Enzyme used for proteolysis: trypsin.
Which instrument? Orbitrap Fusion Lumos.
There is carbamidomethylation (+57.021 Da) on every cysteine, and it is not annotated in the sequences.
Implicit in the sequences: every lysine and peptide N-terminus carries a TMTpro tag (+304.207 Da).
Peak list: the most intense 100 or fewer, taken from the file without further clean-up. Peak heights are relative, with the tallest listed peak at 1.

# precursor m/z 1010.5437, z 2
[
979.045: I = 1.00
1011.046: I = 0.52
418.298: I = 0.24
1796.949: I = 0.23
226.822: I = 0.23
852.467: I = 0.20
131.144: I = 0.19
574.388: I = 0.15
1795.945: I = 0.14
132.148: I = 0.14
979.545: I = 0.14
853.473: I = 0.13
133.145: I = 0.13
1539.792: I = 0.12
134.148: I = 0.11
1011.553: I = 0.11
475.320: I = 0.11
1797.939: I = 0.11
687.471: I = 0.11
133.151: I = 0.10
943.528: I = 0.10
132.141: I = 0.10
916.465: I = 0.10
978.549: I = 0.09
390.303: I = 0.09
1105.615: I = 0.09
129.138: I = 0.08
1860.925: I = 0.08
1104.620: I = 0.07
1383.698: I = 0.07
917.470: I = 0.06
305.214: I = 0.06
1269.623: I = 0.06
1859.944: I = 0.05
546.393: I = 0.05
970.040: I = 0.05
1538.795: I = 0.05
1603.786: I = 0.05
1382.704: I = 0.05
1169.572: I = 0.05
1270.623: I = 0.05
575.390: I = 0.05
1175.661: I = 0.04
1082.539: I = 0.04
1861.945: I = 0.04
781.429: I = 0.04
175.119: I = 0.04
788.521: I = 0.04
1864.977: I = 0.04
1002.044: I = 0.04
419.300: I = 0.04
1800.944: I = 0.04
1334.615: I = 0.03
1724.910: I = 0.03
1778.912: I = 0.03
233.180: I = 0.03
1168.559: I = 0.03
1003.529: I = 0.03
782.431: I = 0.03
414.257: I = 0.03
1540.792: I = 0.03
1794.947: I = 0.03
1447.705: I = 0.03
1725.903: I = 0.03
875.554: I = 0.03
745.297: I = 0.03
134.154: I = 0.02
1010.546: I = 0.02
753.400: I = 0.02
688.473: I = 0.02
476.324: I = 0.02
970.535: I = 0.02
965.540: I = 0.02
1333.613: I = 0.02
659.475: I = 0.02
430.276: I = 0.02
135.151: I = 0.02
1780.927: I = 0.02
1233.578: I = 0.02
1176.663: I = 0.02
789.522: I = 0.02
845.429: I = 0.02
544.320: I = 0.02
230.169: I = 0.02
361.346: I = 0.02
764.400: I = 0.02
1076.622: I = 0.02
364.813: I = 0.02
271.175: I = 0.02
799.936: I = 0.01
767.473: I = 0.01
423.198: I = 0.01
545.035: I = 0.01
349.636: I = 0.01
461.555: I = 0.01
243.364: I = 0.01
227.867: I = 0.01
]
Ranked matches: {"IGVLTSGGDAPGM[Oxidation]NAAIR": "confident, 99%"}
Chemical formula: C79[13C]7H147N23[15N]2O28S
Calculated monoisotopic mass: 2019.0744 Da
Error: -0.8 ppm
Share of listed intensity explained: 46%
Bond coverage: 11 of 17
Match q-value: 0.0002
Labelled peaks:
418.298 → b1
852.467 → y9-CH4SO
131.144 → reporter
574.388 → b3
132.148 → reporter
853.473 → y9-CH4SO 13C
133.145 → reporter
134.148 → reporter
475.320 → b2
687.471 → b4
133.151 → reporter
132.141 → reporter
916.465 → y9
978.549 → parent-CH4SO^2+
390.303 → a1
1105.615 → b9 13C
129.138 → reporter
1104.620 → b9
1383.698 → y15-CH4SO 13C
917.470 → y9 13C
305.214 → cleaved tag
1269.623 → y14-CH4SO
546.393 → a3
1538.795 → y17-CH4SO
1382.704 → y15-CH4SO
1270.623 → y14-CH4SO 13C
575.390 → b3 13C
1175.661 → b10
781.429 → y8-CH4SO
175.119 → y1
788.521 → b5
419.300 → b1 13C
782.431 → y8-CH4SO 13C
875.554 → b6
134.154 → reporter
1010.546 → parent^2+
688.473 → b4 13C
476.324 → b2 13C
1333.613 → y14
659.475 → a4
430.276 → y4
135.151 → reporter
1176.663 → b10 13C
789.522 → b5 13C
845.429 → y8
544.320 → y5
1076.622 → a9
271.175 → y2-NH3